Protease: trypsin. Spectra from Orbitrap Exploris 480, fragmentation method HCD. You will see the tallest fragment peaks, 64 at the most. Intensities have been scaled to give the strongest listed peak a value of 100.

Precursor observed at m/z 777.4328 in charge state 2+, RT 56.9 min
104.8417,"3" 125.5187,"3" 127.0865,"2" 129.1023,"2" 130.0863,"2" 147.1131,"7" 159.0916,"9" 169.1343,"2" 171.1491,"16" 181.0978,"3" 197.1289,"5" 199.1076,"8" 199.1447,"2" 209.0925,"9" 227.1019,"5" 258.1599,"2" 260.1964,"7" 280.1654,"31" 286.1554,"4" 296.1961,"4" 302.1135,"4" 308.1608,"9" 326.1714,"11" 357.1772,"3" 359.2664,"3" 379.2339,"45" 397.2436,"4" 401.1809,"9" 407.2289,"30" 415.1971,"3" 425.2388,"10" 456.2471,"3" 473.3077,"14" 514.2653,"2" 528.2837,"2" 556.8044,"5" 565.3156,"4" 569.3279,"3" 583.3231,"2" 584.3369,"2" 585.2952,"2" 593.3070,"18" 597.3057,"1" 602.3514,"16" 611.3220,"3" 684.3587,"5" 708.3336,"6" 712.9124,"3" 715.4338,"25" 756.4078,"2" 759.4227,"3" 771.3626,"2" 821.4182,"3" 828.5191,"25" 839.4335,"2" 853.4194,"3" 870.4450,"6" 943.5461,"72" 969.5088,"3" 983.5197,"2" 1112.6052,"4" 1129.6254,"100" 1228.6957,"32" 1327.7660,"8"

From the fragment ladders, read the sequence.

The precursor ion at m/z 777.4328 carries charge 2+, so its neutral mass is 1552.851 Da.

y series | from C-terminus | start H2O + H+ (19.018):
y1 147.1131: +128.0953 = K
y2 260.1964: +113.0833 = L/I
y3 359.2664: +99.0700 = V
y4 473.3077: +114.0413 = N
y5 602.3514: +129.0437 = E
y6 715.4338: +113.0824 = L/I
y7 828.5191: +113.0853 = L/I
y8 943.5461: +115.0270 = D
y9 1129.6254: +186.0793 = W
y10 1228.6957: +99.0703 = V
y11 1327.7660: +99.0703 = V
Subtract the last y ion from the whole peptide (MH+): 226.09 = perhaps E + P (order unknown)

Start at 1.007 (a proton) and follow the b series from the N-terminus:
b2 227.1019: +226.0946 = perhaps E + P (order unknown)
b3 326.1714: +99.0695 = V
b4 425.2388: +99.0674 = V
b5 611.3220: +186.0832 = W
b7 839.4335: +228.1115 = perhaps D + L/I, or E + V, or M + P (order unknown)

Reading, N- to C-terminus: {226.0946}VVWDLLENVLK (unresolved stretches are given as masses). Mass does not tell L from I, so L stands for either.

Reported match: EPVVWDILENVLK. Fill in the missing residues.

EP weighs 226.095, for the gap of 226.0946.
Whole peptide: calculated 1552.850 Da, measured 1552.851.

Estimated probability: 99%
Peak labels: y1-H2O = 129.1023, y1-NH3 = 130.0863, y1 = 147.1131, W immonium = 159.0916, internal PV-CO = 169.1343, internal VV-CO = 171.1491, internal PV = 197.1289, a2 = 199.1076, internal VV = 199.1447, b2-H2O = 209.0925, b2 = 227.1019, internal VW-CO = 258.1599, y2 = 260.1964, internal VW = 286.1554, internal PVV = 296.1961, internal WD = 302.1135, b3-H2O = 308.1608, b3 = 326.1714, internal LEN = 357.1772, y3 = 359.2664, a4 = 397.2436, internal VWD = 401.1809, b4-H2O = 407.2289, internal WDI = 415.1971, b4 = 425.2388, internal LENV = 456.2471, y4 = 473.3077, internal VWDI = 514.2653, internal WDIL = 528.2837, y9-NH3 2+ = 556.8044, y9 2+ = 565.3156, a5 = 583.3231, y5-H2O = 584.3369, b5-H2O = 593.3070, internal PVVWD = 597.3057, y5 = 602.3514, b5 = 611.3220, b6-H2O = 708.3336, y12 2+ = 712.9124, y6 = 715.4338, b7-H2O = 821.4182, y7 = 828.5191, b7 = 839.4335, y8 = 943.5461, y9-NH3 = 1112.6052, y9 = 1129.6254, y10 = 1228.6957, y11 = 1327.7660